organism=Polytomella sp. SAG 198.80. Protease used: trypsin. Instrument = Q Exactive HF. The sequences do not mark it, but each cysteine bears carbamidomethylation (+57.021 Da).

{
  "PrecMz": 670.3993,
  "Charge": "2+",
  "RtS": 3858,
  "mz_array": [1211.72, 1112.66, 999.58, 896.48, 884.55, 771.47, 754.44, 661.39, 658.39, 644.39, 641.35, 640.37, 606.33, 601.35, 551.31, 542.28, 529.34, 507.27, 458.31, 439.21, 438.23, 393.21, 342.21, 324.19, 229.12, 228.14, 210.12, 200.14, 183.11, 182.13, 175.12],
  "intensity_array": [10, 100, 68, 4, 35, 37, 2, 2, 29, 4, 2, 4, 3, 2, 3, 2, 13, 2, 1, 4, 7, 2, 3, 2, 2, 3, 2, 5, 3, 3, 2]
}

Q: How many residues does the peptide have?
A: Residue count: 12.

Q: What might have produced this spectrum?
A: QVIDLIEAVLAR
Est. probability: 99%
Next best: none found

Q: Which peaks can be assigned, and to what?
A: 175.12: y(1) | 200.14: a(2) | 210.12: b(2)-H2O | 228.14: b(2) | 229.12: ID internal | 324.19: b(3)-NH3 | 438.23: b(4)-H2O | 439.21: b(4)-NH3 | 458.31: y(4) | 529.34: y(5) | 551.31: b(5)-H2O | 640.37: y(6)-H2O | 658.39: y(6) | 661.39: precursor-H2O^2 | 754.44: y(7)-NH3 | 771.47: y(7) | 884.55: y(8) | 999.58: y(9) | 1112.66: y(10) | 1211.72: y(11)

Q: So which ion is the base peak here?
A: The annotation at m/z 1112.66 is y(10), which stands for the last 10 residues (IDLIEAVLAR), charge 1+.

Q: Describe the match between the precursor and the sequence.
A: That is an error of -2.3 ppm, since the calculated m/z is 670.4008.

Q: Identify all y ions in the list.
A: y1, y4, y5, y6, y7, y8, y9, y10 and y11.